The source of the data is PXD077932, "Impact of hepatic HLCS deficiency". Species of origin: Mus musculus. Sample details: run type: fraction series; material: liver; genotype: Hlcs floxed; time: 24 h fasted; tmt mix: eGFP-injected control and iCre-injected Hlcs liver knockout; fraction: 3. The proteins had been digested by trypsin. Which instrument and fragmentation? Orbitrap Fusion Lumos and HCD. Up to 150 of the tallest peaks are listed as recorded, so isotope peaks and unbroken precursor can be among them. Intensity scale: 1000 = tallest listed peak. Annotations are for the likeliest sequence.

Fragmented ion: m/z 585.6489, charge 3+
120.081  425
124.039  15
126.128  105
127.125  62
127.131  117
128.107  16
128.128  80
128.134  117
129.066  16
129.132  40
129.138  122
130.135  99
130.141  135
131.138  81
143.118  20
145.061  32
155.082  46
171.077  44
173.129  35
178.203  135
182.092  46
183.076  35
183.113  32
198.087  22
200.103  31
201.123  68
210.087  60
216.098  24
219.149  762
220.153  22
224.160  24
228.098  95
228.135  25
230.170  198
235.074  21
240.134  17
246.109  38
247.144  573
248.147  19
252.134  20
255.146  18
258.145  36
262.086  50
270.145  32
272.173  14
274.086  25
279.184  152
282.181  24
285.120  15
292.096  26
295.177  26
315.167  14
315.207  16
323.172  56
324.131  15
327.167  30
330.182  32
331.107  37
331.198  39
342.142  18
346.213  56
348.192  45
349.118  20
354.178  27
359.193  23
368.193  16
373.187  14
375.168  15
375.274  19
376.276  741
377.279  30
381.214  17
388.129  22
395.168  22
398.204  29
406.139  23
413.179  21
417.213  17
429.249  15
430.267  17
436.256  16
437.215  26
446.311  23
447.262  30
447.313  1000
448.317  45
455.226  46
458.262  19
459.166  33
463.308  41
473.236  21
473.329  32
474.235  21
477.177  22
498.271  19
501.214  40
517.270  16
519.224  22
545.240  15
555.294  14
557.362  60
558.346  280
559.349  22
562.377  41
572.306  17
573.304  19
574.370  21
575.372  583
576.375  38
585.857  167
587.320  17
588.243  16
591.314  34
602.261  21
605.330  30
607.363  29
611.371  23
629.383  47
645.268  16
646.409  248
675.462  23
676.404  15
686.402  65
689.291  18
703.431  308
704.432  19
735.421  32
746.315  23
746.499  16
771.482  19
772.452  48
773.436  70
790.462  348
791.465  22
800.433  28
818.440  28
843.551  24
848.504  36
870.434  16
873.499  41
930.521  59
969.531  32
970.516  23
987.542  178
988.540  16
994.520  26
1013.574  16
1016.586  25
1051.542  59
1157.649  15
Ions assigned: 376.276 y1 +K[TMT6plex], 447.313 y2 +A, 224.160 y2^2, 575.372 y3 +Q, 646.409 y4 +A, 703.431 y5 +G, 790.462 y6 +S, 994.520 y8 +GM[Oxidation], 1051.542 y9 +G, 247.144 b2 +VF, 346.213 b3 +V, 447.262 b4 +T, 591.314 b6 +SG, 818.440 b9 +LGG, 557.362 y3-H2O, 558.346 y3-NH3, 629.383 y4-NH3, 686.402 y5-NH3, 772.452 y6-H2O, 773.436 y6-NH3, 873.499 y7-CH4SO, 930.521 y8-CH4SO, 987.542 y9-CH4SO, 517.270 y9-H2O^2, 1157.649 y11-CH4SO, 429.249 b4-H2O, 573.304 b6-H2O, 800.433 b9-H2O, 219.149 a2, 129.066 int GA, 145.061 int SG, 173.129 int VT-CO, 183.113 int VT-H2O, 198.087 int SGA-H2O, 200.103 int AQ, 201.123 int VT, 216.098 int SGA, 228.098 int TSG-H2O, 228.135 int GLG, 235.074 int M[Oxidation]S, 240.134 int SGL-H2O, 246.109 int TSG, 258.145 int SGL, 262.086 int GGM[Oxidation], 274.086 int GM[Oxidation]S-H2O, 292.096 int GM[Oxidation]S, 315.167 int SGLG, 330.182 int FVT-H2O, 348.192 int FVT, 349.118 int GGM[Oxidation]S, 359.193 int TSGL, 375.168 int LGGM[Oxidation], 120.081 immonium F, 230.170 tag ion, 126.128 reporter ion, 127.125 reporter ion, 127.131 reporter ion, 128.128 reporter ion, 128.134 reporter ion, 129.132 reporter ion, 129.138 reporter ion, 130.135 reporter ion, 130.141 reporter ion, 131.138 reporter ion, 220.153 a2 iso1, 248.147 b2 iso1, 377.279 y1 iso1, 448.317 y2 iso1, 559.349 y3-NH3 iso1, 576.375 y3 iso1, 704.432 y5 iso1, 791.465 y6 iso1, 988.540 y9-CH4SO iso1
Sequences that fit:
1. VFVTSGLGGM[Oxidation]SGAQAK[TMT6plex] - 0.99
Modifications: oxidation on M10 and a TMT 6/10/11-plex tag on K16; Formula: C73[13C]4H128N19[15N]O24S; Monoisotopic mass: 1753.9236 Da; Precursor error: +0.7 ppm; Share of listed intensity explained: 78%; Backbone bonds with an ion: 13 of 15; Source protein: Urocanate hydratase (Uroc1, Q8VC12); Protein positions: 243-258; Precursor neutral mass: 1753.925 Da; Order taken from the database: V1-F2, S5-G6